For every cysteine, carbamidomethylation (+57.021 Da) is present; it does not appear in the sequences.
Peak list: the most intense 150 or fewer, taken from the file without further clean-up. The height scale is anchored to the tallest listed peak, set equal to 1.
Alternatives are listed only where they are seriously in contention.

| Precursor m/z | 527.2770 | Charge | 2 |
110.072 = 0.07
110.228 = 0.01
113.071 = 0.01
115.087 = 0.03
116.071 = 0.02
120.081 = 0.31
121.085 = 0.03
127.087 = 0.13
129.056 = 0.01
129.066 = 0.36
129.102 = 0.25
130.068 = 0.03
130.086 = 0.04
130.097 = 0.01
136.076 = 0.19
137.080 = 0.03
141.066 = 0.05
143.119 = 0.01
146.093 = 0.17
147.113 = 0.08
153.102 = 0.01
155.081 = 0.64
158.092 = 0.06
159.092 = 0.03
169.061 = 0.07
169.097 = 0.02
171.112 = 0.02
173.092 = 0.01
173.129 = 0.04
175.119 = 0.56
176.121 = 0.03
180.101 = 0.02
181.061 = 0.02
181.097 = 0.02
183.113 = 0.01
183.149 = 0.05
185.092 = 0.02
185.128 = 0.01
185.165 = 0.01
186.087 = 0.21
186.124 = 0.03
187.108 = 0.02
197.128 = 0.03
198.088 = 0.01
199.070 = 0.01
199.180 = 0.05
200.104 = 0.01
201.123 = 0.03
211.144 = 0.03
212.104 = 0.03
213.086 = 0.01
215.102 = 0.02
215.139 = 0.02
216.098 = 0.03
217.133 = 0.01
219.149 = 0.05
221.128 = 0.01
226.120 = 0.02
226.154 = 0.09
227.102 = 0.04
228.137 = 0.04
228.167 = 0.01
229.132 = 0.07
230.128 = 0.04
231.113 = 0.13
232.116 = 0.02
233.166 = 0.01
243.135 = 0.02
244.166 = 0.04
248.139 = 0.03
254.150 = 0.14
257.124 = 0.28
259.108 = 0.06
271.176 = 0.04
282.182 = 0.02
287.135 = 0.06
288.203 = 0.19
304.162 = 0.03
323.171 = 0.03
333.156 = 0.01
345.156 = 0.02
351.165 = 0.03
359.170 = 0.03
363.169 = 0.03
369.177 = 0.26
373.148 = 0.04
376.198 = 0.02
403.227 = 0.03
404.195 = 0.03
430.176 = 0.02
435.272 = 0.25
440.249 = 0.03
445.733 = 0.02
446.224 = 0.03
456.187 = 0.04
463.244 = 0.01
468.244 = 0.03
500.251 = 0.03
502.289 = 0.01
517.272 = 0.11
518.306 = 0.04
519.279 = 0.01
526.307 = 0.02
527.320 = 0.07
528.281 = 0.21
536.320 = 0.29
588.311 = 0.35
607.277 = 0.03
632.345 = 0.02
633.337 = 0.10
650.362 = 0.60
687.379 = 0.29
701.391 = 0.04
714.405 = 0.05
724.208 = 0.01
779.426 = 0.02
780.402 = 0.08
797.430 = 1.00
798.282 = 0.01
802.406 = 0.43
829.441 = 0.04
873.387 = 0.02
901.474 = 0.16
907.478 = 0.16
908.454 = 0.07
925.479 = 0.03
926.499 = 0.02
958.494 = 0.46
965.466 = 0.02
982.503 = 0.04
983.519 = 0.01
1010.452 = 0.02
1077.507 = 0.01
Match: AGQFNTFIR
Confidence: 0.99
Mods: none
Elemental formula: C48H72N14O13
Precursor error: -0.8 ppm
Intensity explained: 44%
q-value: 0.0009
Source protein: FAS1 domain-containing protein (LOC100823450, I1HB11)
Species: Brachypodium distachyon
Precursor neutral mass: 1052.539 Da
Fragment ions:
ion	m/z
Imm-F	120.08
Imm-F iso1	121.09
b2	129.07
b2 iso1	130.07
y1-NH3	158.09
y1	175.12
y1 iso1	176.12
int. GQ	186.09
int. NT-H2O	198.09
int. NT	216.10
a3	229.13
b3	257.12
y2-NH3	271.18
y2	288.20
int. GQF	333.16
int. FNT-H2O	345.16
int. FNT	363.17
a4	376.20
b4	404.20
y3	435.27
y7++	463.24
y4-H2O	518.31
y4	536.32
y5-H2O	632.35
y5-NH3	633.34
y5	650.36
y6-H2O	779.43
y6-NH3	780.40
y6	797.43
y7-H2O	907.48
y7-NH3	908.45
y8	982.50

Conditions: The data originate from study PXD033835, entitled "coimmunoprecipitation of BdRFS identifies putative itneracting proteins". The specimen is from Brachypodium distachyon. The sample: material: leaf; health: healthy; extract: co-immunoprecipitation eluate, in-gel trypsin digest. The peptides result from digestion with trypsin. Which instrument? Q Exactive HF. Charge deconvolution was applied to those fragments whose charge was readable.